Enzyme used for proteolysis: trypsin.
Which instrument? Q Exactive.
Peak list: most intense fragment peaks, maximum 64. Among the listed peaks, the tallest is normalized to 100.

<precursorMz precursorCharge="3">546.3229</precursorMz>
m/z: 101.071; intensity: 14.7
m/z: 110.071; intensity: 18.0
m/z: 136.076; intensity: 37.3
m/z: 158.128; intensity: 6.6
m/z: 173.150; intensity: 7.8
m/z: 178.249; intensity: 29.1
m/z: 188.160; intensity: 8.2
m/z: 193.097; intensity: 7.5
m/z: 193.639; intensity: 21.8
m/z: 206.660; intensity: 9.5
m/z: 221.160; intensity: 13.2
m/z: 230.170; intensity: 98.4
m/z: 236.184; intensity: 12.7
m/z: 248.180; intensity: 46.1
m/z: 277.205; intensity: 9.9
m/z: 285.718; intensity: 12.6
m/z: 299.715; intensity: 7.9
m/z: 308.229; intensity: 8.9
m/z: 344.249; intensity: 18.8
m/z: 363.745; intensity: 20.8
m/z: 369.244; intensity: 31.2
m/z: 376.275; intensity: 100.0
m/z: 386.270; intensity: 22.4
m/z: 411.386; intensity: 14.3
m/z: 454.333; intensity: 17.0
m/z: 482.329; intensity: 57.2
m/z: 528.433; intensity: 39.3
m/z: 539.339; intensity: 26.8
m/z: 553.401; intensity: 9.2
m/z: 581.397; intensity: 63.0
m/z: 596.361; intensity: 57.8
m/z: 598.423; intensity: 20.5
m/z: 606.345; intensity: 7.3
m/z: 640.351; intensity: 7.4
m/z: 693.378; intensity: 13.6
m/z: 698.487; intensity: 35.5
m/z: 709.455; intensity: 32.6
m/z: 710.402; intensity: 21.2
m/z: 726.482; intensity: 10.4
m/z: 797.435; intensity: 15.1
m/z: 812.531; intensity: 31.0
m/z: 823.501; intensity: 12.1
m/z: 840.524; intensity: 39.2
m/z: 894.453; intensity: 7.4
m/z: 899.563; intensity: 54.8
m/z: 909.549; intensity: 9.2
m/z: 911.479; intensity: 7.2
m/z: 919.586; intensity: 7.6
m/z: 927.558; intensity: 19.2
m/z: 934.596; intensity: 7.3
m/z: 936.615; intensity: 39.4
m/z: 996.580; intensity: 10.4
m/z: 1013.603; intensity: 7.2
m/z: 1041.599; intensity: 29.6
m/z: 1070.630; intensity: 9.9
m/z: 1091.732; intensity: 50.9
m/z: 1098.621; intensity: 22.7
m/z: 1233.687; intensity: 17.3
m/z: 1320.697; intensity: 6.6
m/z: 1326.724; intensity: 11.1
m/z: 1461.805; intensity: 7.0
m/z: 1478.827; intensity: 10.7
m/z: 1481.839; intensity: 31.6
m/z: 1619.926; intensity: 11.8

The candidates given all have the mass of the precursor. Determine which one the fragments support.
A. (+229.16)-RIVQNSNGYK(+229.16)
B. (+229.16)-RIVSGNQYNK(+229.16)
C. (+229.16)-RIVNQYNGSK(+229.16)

A. Series b and y, matched ions: 16 for A, 5 for B and 7 for C.

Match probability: 99%
Fragment matches: 101.07 (Q immonium), 136.08 (Y immonium), 193.64 (b1^2+), 230.17 (cleaved tag), 299.72 (b3^2+), 363.75 (b4^2+), 376.28 (y1), 386.27 (b1), 482.33 (b2-NH3), 539.34 (y2), 581.40 (b3-NH3), 596.36 (y3), 598.42 (b3), 693.38 (y4-NH3), 698.49 (a4), 709.46 (b4-NH3), 710.40 (y4), 726.48 (b4), 797.44 (y5), 812.53 (a5), 823.50 (b5-NH3), 840.52 (b5), 894.45 (y6-NH3), 899.56 (a6), 909.55 (b6-H2O), 911.48 (y6), 927.56 (b6), 1013.60 (a7), 1041.60 (b7), 1070.63 (a8), 1098.62 (b8), 1233.69 (y9-H2O)